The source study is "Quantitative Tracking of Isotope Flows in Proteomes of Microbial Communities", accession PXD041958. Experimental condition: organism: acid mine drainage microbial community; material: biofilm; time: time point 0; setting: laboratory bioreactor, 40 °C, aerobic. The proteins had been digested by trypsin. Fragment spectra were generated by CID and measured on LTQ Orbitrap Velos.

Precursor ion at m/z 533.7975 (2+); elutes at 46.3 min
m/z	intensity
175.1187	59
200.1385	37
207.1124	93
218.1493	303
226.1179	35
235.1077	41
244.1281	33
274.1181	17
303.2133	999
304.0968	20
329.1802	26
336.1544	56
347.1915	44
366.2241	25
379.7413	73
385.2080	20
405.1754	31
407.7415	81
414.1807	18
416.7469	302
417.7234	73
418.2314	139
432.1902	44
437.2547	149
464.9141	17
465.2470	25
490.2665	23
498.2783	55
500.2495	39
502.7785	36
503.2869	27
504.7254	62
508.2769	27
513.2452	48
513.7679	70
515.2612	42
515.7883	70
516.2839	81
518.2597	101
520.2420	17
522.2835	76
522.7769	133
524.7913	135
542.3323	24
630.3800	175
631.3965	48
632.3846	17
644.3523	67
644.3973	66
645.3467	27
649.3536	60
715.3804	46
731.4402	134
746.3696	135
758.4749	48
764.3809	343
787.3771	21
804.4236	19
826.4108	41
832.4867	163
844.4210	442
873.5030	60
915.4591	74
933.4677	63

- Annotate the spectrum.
  175.1187 y1; 207.1124 a2; 235.1077 b2; 244.1281 internal DK; 303.2133 y2; 336.1544 b3; 366.2241 y6^2; 405.1754 b4-18; 407.7415 y7-18^2; 416.7469 y7^2; 498.2783 y8^2; 518.2597 b5-18; 524.7913 precursor-18^2; 649.3536 b6; 731.4402 y6; 746.3696 b7-18; 764.3809 b7; 832.4867 y7

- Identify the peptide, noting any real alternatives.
  AYTSLIDKR [secure, 99%]

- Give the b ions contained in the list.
  b2, b3, b6 and b7.